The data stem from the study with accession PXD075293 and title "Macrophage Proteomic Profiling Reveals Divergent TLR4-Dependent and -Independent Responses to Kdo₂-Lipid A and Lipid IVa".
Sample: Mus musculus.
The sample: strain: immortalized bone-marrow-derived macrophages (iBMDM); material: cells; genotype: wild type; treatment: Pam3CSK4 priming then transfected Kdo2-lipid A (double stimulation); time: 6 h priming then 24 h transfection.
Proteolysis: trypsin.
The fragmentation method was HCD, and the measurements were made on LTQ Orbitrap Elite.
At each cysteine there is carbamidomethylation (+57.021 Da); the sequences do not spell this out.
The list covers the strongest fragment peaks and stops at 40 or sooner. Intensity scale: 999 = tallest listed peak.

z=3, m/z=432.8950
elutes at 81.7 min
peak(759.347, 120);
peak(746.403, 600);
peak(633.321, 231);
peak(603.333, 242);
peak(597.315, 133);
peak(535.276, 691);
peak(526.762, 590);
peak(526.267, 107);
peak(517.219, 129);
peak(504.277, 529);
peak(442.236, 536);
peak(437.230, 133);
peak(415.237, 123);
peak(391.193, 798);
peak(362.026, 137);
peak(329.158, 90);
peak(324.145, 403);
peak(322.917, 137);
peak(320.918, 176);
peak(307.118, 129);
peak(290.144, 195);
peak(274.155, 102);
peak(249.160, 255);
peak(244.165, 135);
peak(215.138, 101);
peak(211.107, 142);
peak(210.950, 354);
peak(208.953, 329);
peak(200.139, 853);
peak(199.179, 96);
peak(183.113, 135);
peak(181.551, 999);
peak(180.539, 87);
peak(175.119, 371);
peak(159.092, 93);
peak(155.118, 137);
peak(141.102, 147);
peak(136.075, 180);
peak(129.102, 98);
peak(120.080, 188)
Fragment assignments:
175.12: y_1
290.14: y_2
391.19: y_3
504.28: y_4
633.32: y_5
746.40: y_6
442.24: y_7^2+
535.28: y_8^2+
526.27: y_8-18^2+
526.76: y_8-17^2+
211.11: b_2-17
200.14: a_2
215.14: int IT
324.15: int WH
437.23: int LWH
159.09: imm(W)
Best hit: NLWHLEITDR
Est. probability: 99%
Also possible: none found
Mods: none
Calculated mass: 1295.6622 Da
Backbone bonds with an ion: 8 of 9
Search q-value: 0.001
Neutral mass: 1295.663 Da
Stretches of unproven order: N1-L2